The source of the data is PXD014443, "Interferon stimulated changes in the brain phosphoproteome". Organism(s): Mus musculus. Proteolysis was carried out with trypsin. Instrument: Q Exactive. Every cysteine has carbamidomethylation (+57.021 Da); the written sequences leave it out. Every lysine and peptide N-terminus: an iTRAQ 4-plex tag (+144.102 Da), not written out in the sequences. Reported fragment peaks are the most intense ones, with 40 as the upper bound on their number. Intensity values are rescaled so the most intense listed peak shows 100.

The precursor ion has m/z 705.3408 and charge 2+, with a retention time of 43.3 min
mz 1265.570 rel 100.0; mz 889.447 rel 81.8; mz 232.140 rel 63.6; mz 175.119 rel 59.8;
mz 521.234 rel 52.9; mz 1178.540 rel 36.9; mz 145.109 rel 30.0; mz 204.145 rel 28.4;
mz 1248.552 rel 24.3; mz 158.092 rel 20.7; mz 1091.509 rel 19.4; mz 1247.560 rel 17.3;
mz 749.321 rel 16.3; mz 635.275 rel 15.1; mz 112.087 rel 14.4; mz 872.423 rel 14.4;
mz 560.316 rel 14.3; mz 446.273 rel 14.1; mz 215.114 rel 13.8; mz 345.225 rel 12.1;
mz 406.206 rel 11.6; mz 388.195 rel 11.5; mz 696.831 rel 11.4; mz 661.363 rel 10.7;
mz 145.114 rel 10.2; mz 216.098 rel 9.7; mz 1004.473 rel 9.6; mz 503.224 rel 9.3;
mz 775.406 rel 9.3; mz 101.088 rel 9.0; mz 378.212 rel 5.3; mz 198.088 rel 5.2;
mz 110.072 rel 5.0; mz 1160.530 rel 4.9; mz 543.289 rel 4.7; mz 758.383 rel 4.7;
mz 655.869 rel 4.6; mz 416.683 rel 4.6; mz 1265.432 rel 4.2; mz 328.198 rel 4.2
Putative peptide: SSSDNNTNTLGR (confidence 99%)
Source protein: E3 ubiquitin-protein ligase HECTD1 (Hectd1, Q69ZR2)
Location: 1574-1585
Species: Mus musculus
Neutral mass: 1408.667 Da
Residues whose order the peaks leave open: none
Fragment assignments: y1 = 175.119 | y3 = 345.225 | y4 = 446.273 | y5 = 560.316 | y6 = 661.363 | y7 = 775.406 | y8 = 889.447 | y9 = 1004.473 | y10 = 1091.509 | b1 = 232.140 | b3 = 406.206 | b4 = 521.234 | b5 = 635.275 | b6 = 749.321 | b10 = 1178.540 | y1-NH3 = 158.092 | y2-NH3 = 215.114 | y3-NH3 = 328.198 | y5-NH3 = 543.289 | y7-NH3 = 758.383 | y8-NH3 = 872.423 | b3-H2O = 388.195 | b4-H2O = 503.224 | b10-H2O = 1160.530 | a1 = 204.145 | a3 = 378.212 | prec-NH3 2+ = 696.831 | int NT-H2O = 198.088 | int NT = 216.098 | immonium R-NH3 = 112.087 | cleaved tag = 145.109